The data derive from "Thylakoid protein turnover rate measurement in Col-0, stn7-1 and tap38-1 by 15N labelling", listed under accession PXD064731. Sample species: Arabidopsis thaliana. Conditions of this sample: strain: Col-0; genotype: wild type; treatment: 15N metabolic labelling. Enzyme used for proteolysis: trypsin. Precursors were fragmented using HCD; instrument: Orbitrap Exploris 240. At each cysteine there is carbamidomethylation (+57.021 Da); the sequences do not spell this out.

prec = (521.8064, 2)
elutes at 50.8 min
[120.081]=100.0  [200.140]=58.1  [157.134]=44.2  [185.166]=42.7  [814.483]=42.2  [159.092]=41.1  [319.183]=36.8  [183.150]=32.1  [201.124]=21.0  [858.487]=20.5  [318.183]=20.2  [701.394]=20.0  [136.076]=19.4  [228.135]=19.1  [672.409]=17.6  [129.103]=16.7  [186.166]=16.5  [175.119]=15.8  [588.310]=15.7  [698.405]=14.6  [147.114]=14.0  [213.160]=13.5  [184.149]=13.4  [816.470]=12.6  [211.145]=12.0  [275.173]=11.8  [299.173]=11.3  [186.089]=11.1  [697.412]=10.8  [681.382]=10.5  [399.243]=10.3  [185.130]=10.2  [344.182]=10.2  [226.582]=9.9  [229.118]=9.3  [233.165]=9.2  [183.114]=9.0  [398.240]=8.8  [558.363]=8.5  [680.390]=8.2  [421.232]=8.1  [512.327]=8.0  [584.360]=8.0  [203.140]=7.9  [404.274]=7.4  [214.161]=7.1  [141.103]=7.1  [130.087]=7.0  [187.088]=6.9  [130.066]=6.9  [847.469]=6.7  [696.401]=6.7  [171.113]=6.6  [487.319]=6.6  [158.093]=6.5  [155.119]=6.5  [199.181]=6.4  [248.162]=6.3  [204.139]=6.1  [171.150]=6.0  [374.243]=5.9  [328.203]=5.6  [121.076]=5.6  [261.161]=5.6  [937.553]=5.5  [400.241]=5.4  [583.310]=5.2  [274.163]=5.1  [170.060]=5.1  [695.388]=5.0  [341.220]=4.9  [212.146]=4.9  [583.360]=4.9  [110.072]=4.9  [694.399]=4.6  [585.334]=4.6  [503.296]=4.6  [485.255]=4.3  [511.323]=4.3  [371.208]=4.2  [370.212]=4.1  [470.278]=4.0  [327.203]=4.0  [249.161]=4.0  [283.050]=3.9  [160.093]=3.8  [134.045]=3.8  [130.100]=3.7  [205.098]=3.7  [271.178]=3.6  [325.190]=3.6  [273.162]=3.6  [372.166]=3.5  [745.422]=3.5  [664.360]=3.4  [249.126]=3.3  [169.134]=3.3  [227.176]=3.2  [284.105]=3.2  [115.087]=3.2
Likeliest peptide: ALWNALVGAK (99%)
PTMs: none
Theoretical neutral mass: 1041.5971 Da
Share of listed intensity explained: 26%
Backbone bonds with an ion: 7 of 9
Neutral mass: 1041.598 Da
Order taken from the database: A1-L2, G8-A9
Annotation: [(129.103, "y1-H2O"), (130.087, "y1-NH3"), (147.114, "y1"), (157.134, "a2"), (159.092, "imm W"), (185.130, "b2"), (200.140, "y2-H2O"), (201.124, "y2-NH3"), (275.173, "y3"), (371.208, "b3"), (374.243, "y4"), (421.232, "y8-NH3^2"), (485.255, "b4"), (487.319, "y5"), (558.363, "y6"), (672.409, "y7"), (858.487, "y8")]